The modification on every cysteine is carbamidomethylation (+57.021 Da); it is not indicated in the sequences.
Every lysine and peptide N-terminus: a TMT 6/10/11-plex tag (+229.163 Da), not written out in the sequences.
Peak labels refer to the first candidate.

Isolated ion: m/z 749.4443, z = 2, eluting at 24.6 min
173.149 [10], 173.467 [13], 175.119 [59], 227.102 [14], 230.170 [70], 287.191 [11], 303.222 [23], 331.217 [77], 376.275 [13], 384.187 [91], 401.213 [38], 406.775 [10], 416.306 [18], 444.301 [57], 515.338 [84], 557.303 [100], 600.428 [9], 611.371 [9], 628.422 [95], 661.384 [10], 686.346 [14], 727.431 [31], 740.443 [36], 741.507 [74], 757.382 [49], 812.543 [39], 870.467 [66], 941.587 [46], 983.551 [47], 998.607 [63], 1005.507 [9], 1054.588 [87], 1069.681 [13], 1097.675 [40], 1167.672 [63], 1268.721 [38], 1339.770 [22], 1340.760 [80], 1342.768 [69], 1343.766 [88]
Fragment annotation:
m/z 175.119: y1
m/z 227.102: int(PE)
m/z 230.170: whole tag
m/z 303.222: a1
m/z 331.217: b1
m/z 384.187: y3-NH3
m/z 401.213: y3
m/z 416.306: a2
m/z 444.301: b2
m/z 515.338: b3
m/z 557.303: y5
m/z 600.428: a4
m/z 628.422: b4
m/z 686.346: y6
m/z 740.443: prec-H2O++
m/z 741.507: b5
m/z 757.382: y7
m/z 812.543: b6
m/z 870.467: y8
m/z 941.587: b7
m/z 983.551: y9
m/z 998.607: b8
m/z 1054.588: y10
m/z 1069.681: a9
m/z 1097.675: b9
m/z 1167.672: y11
Plausible peptides:
1) TIAIIAEGVPER [near certain]
PTMs: only the fixed ones
Formula: C64[13C]4H117N16[15N]O20
Calculated mass: 1496.8765 Da
Intensity explained: 77%
Bonds covered: 10 of 11
Organism: Chaetomium thermophilum
Observed mass: 1496.874 Da
Residues whose order the peaks leave open: P10-E11

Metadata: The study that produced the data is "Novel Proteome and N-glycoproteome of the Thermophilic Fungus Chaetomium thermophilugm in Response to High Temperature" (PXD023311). The sample analysed here came from Thermochaetoides thermophila. Conditions of this sample: strain: CGMCC 3.17990; material: mycelium; medium: CCM medium; time: 3 days growth; temperature: 30, 50 and 55 °C mixed in one TMT set; fraction: 1. Proteolytic enzyme: trypsin. Instrument and fragmentation method: Q Exactive Plus, HCD.